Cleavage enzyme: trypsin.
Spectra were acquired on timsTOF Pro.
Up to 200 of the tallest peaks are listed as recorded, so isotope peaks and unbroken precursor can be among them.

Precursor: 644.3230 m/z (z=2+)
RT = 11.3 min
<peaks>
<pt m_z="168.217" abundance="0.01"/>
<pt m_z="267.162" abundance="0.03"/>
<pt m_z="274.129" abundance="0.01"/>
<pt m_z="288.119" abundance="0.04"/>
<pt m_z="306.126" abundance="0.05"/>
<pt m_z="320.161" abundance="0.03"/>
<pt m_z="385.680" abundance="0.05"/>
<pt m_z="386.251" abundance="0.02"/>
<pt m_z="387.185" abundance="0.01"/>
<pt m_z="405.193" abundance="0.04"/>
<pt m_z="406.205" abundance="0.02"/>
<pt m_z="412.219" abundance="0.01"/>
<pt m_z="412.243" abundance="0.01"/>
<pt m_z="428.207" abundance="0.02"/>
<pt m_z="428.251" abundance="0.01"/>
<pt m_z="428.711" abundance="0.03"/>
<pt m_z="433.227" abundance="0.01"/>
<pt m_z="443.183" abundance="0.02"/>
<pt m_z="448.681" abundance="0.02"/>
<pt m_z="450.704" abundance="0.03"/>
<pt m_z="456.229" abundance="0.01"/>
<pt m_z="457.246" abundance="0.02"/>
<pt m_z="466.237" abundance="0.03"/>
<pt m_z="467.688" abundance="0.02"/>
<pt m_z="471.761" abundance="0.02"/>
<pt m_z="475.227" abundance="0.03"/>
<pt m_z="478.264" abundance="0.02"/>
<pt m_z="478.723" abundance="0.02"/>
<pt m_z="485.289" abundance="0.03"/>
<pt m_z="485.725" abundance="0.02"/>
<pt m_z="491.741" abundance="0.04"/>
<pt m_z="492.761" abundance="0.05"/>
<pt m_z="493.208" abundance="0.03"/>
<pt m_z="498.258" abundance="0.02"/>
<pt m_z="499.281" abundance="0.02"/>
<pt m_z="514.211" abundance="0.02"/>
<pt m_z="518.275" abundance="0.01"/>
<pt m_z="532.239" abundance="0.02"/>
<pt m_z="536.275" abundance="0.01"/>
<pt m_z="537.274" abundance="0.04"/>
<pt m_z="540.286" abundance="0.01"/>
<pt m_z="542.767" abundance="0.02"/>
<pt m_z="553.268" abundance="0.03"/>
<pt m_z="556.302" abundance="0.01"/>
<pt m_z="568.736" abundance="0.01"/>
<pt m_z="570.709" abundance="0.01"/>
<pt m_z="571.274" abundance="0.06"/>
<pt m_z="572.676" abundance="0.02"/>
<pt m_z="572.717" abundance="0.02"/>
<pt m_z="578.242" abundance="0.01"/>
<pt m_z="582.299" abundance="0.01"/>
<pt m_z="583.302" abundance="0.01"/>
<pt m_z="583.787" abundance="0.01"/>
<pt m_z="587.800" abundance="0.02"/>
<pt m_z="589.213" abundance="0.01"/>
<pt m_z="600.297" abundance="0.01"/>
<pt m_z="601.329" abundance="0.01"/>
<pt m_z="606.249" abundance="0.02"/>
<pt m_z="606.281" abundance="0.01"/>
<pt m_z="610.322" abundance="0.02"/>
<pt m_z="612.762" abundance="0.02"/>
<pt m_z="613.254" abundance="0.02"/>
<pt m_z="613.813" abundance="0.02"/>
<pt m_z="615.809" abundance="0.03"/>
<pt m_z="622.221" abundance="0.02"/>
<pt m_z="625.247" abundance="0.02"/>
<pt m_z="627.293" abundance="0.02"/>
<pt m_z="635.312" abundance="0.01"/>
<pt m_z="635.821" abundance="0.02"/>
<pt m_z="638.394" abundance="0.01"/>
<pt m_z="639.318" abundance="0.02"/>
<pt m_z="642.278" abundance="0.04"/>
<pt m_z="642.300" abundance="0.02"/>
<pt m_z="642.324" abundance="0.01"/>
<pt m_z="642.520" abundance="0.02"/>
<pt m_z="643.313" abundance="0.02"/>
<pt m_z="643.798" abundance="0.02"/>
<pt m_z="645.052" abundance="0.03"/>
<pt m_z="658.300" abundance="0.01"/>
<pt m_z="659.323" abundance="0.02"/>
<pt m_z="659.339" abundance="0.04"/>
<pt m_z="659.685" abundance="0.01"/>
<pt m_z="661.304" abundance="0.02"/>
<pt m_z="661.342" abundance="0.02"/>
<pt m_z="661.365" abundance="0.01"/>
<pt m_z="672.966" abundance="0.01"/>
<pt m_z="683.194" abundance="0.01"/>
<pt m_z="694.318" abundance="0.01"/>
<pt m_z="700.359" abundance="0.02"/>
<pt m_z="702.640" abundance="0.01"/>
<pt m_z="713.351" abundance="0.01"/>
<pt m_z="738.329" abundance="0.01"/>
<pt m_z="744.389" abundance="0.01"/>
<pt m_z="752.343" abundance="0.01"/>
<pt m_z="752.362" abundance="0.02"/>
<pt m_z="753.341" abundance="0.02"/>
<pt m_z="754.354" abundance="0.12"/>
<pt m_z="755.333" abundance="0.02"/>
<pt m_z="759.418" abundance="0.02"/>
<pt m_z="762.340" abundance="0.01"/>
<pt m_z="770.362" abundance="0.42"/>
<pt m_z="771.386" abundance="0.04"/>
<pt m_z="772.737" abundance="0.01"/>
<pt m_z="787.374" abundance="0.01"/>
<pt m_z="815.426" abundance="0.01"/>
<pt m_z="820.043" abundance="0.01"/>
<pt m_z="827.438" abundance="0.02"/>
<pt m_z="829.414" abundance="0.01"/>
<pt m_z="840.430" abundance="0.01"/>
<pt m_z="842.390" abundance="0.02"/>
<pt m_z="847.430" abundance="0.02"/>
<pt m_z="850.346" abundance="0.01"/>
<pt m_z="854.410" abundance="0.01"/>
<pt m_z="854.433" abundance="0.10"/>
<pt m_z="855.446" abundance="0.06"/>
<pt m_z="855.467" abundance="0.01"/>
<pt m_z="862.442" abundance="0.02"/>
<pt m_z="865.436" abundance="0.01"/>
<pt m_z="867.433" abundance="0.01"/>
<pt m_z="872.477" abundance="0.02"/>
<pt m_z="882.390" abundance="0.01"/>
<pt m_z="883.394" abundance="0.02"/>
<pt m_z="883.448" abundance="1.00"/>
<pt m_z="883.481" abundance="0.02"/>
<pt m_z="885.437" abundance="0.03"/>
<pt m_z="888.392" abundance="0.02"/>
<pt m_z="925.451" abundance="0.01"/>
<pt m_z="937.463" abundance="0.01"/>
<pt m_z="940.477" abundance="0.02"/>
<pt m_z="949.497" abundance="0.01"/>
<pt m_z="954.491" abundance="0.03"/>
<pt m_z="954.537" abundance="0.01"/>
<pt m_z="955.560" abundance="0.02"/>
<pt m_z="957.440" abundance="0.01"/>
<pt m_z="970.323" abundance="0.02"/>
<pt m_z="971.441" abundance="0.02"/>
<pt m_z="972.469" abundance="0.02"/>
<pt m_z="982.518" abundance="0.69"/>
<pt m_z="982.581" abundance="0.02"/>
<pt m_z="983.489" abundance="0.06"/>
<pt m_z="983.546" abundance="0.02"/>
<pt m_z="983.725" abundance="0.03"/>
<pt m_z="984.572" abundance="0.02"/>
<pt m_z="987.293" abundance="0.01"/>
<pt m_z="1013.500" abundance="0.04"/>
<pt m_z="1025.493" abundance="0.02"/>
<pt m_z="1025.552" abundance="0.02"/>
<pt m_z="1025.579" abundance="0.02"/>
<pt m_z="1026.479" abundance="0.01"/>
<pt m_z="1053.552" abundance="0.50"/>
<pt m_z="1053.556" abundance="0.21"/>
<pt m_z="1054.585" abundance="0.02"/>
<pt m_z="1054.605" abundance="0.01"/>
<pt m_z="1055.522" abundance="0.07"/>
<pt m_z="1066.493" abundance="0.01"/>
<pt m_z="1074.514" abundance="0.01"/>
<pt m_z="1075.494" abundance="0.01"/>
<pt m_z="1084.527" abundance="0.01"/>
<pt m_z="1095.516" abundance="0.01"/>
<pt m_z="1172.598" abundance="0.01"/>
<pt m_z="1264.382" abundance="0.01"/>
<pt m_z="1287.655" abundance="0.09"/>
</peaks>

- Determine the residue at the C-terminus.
  S = serine.

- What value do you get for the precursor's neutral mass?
  Evaluating 2 × (m/z − 1.00728) gives 1286.631 Da.

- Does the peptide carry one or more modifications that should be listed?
  None.

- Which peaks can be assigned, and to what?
  306.126 [y3 +AES]; 405.193 [y4 +V]; 518.275 [y5 +L]; 571.274 [b5]; 642.300 [b6 +A]; 770.362 [b7 +Q]; 385.680 [b7^2]; 883.448 [b8 +L]; 982.518 [b9 +V]; 1053.556 [b10 +A]; 288.119 [y3-H2O]; 387.185 [y4-H2O]; 700.359 [y7-NH3]; 553.268 [b5-H2O]; 752.362 [b7-H2O]; 753.341 [b7-NH3]; 865.436 [b8-H2O]; 433.227 [b8-H2O^2]; 855.446 [a8]; 1025.552 [a10]; 635.312 [precursor-H2O^2]; 635.821 [precursor-NH3^2]; 514.211 [int(PETDA)]

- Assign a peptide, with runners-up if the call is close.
  #1 KPETDAQLVAES: 0.99

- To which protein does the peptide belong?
  Small ribosomal subunit protein uS3 (rpsC, Q9A8U7), residues 108 to 119.

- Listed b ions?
  b5, b6, b7, b8, b9 and b10.

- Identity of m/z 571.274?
  The peak at m/z 571.274 is the ion b5, which here means the first 5 residues (KPETD), charge 1+.

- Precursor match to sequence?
  Compared with the calculated m/z (644.3250), the error amounts to -3.1 ppm.